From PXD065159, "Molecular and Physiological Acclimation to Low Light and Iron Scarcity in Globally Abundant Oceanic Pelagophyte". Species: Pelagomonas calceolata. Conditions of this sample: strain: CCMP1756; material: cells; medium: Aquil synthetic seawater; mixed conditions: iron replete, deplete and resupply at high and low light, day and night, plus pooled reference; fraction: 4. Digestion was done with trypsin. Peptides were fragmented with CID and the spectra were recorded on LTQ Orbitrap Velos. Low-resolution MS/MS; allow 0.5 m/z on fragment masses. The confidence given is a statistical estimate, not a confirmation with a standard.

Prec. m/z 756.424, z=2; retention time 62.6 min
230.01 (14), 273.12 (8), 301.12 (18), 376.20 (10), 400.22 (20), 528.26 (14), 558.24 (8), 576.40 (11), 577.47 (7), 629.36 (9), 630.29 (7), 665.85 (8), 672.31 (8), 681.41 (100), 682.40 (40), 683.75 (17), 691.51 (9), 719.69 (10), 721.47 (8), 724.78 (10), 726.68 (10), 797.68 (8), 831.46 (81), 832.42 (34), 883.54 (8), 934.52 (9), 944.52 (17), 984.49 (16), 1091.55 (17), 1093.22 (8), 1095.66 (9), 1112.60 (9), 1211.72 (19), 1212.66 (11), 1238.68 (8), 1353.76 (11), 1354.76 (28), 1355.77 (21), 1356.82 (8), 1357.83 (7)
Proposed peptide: [TMT6plex]-AVQTSDLFFVR
Assignment confidence: 0.99
Runners-up: none in contention
Modifications: a TMT 6/10/11-plex tag on the N-terminus; Backbone bonds with an ion: 8 of 10; Precursor neutral mass: 1510.833 Da; Residues whose order the peaks leave open: S5-D6, V10-R11
Ions assigned: a1 (273.12), b1 (301.12), b2 (400.22), b3 (528.26), b4 (629.36), y5 (681.41), y5 isotope (682.40), b6 (831.46), b6 isotope (832.42), y7 (883.54), b7 (944.52), y8 (984.49), b8 (1091.55), y9 (1112.60), y10 (1211.72), y10 isotope (1212.66), b9 (1238.68)